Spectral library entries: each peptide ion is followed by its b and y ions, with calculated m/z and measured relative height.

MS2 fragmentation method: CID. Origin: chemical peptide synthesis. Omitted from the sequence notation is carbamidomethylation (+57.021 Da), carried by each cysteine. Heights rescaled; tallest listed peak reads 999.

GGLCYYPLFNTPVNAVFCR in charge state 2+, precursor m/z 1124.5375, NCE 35
  335.150	7 y_2
  388.165	7 b_4
  482.218	96 y_3
  532.271	1 y_9²⁺
  551.228	30 b_5
  581.286	45 y_4
  589.293	1 y_10²⁺
  652.324	34 y_5
  662.827	1 y_11²⁺
  714.292	196 b_6
  719.369	3 y_12²⁺
  766.366	77 y_6
  767.895	51 y_13²⁺
  811.344	17 b_7
  865.435	10 y_7
  924.428	74 b_8
  930.959	12 y_15²⁺
  962.488	356 y_8
  1010.974	30 y_16²⁺
  1063.535	155 y_9
  1067.516	12 y_17²⁺
  1071.497	141 b_9
  1096.027	3 y_18²⁺
  1177.578	236 y_10
  1185.540	45 b_10
  1286.587	109 b_11
  1324.647	161 y_11
  1383.640	1 b_12
  1437.731	29 y_12
  1482.709	28 b_13
  1534.783	999 y_13
  1596.752	17 b_14
  1667.789	24 b_15
  1697.847	101 y_14
  1766.857	62 b_16
  1860.910	21 y_15
  1913.925	15 b_17

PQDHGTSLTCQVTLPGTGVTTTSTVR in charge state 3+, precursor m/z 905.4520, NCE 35
  268.117	3 b_5²⁺
  274.187	3 y_2
  282.161	2 y_5²⁺
  341.146	7 b_3
  362.156	2 b_7²⁺
  375.235	9 y_3
  383.209	2 y_7²⁺
  418.698	2 b_8²⁺
  432.743	5 y_8²⁺
  461.254	3 y_9²⁺
  462.267	14 y_4
  469.222	4 b_9²⁺
  478.204	6 b_4
  511.777	7 y_10²⁺
  535.226	7 b_5
  540.288	4 y_11²⁺
  549.238	10 b_10²⁺
  563.315	21 y_5
  588.815	218 y_12²⁺
  613.267	60 b_11²⁺
  636.274	36 b_6
  645.357	36 y_13²⁺
  662.801	78 b_12²⁺
  664.362	35 y_6
  695.880	65 y_14²⁺
  713.325	120 b_13²⁺
  723.306	10 b_7
  745.415	12 y_15²⁺
  765.410	105 y_7
  769.867	207 b_14²⁺
  809.444	33 y_16²⁺
  818.393	37 b_15²⁺
  836.390	29 b_8
  846.904	21 b_16²⁺
  864.479	56 y_8
  889.459	16 y_17²⁺
  897.428	15 b_17²⁺
  921.500	96 y_9
  925.939	10 b_18²⁺
  937.437	27 b_9
  975.473	66 b_19²⁺
  996.525	10 y_19²⁺
  1022.548	32 y_10
  1025.997	23 b_20²⁺
  1040.041	12 y_20²⁺
  1076.521	18 b_21²⁺
  1079.569	53 y_11
  1097.468	16 b_10
  1119.076	18 y_22²⁺
  1127.044	15 b_22²⁺
  1170.560	13 b_23²⁺
  1176.622	999 y_12
  1187.605	12 y_23²⁺
  1221.084	6 b_24²⁺
  1225.527	23 b_11
  1245.119	9 y_24²⁺
  1270.619	22 b_25²⁺
  1289.706	61 y_13
  1309.148	4 y_25²⁺
  1324.595	31 b_12
  1390.754	63 y_14
  1425.643	5 b_13
  1489.822	3 y_15
  1538.727	116 b_14
  1617.881	4 y_16
  1635.780	1 b_15

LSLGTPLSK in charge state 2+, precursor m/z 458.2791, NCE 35
  147.113	11 y_1
  201.123	397 b_2
  222.644	1 y_4²⁺
  234.145	24 y_2
  273.168	2 y_5²⁺
  301.679	2 y_6²⁺
  314.207	32 b_3
  347.229	5 y_3
  358.221	480 y_7²⁺
  371.229	38 b_4
  401.737	48 y_8²⁺
  444.282	168 y_4
  472.277	34 b_5
  545.329	107 y_5
  569.329	2 b_6
  602.351	748 y_6
  682.413	9 b_7
  715.435	999 y_7
  769.445	12 b_8
  802.467	180 y_8

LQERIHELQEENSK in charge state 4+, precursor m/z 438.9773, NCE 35
  147.113	24 y_1
  174.598	14 y_3²⁺
  234.145	72 y_2
  239.119	16 y_4²⁺
  242.150	88 b_2
  264.150	6 b_4²⁺
  302.831	36 b_7³⁺
  303.640	28 y_5²⁺
  320.692	8 b_5²⁺
  348.188	505 y_3
  367.669	55 y_6²⁺
  371.193	42 b_3
  371.844	42 y_9³⁺
  383.212	999 b_9³⁺
  389.222	81 b_6²⁺
  409.539	40 y_10³⁺
  426.226	941 b_10³⁺
  453.743	203 b_7²⁺
  461.572	32 y_11³⁺
  469.241	169 b_11³⁺
  477.230	405 y_4
  488.733	16 y_8²⁺
  504.586	174 y_12³⁺
  507.255	30 b_12³⁺
  510.285	772 b_8²⁺
  527.294	40 b_4
  536.266	89 b_13³⁺
  557.262	282 y_9²⁺
  574.315	845 b_9²⁺
  606.273	655 y_5
  613.804	15 y_10²⁺
  638.836	532 b_10²⁺
  703.357	63 b_11²⁺
  734.332	44 y_6
  756.376	1 y_12²⁺
  760.379	21 b_12²⁺
  777.437	12 b_6
  820.405	1 y_13²⁺
  847.416	1 y_7
  906.479	5 b_7
  1019.563	3 b_8

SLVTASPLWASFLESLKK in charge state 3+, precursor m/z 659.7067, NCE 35
  201.123	54 b_2
  275.208	1 y_2
  300.192	46 b_3
  359.229	1 y_6²⁺
  401.239	24 b_4
  432.763	2 y_7²⁺
  472.277	19 b_5
  475.324	2 y_4
  476.279	1 y_8²⁺
  559.309	5 b_6
  604.366	7 y_5
  709.906	50 y_12²⁺
  717.451	2 y_6
  753.422	257 y_13²⁺
  769.445	1 b_8
  788.940	255 y_14²⁺
  839.464	854 y_15²⁺
  864.519	1 y_7
  888.998	999 y_16²⁺
  916.004	2 b_17²⁺
  945.540	1 y_17²⁺
  951.551	1 y_8
  1022.588	1 y_9
  1208.667	1 y_10
  1418.804	1 y_12

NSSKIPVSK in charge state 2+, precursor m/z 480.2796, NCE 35
  147.113	53 y_1
  202.082	209 b_2
  209.108	2 b_4²⁺
  215.637	7 y_4²⁺
  234.145	262 y_2
  272.179	21 y_5²⁺
  289.114	35 b_3
  314.177	20 b_6²⁺
  333.213	46 y_3
  336.226	44 y_6²⁺
  379.742	276 y_7²⁺
  407.227	10 b_8²⁺
  417.209	143 b_4
  423.258	751 y_8²⁺
  430.266	999 y_4
  530.293	336 b_5
  543.350	641 y_5
  627.346	21 b_6
  671.445	321 y_6
  726.414	266 b_7
  758.477	623 y_7
  813.446	149 b_8
  845.509	50 y_8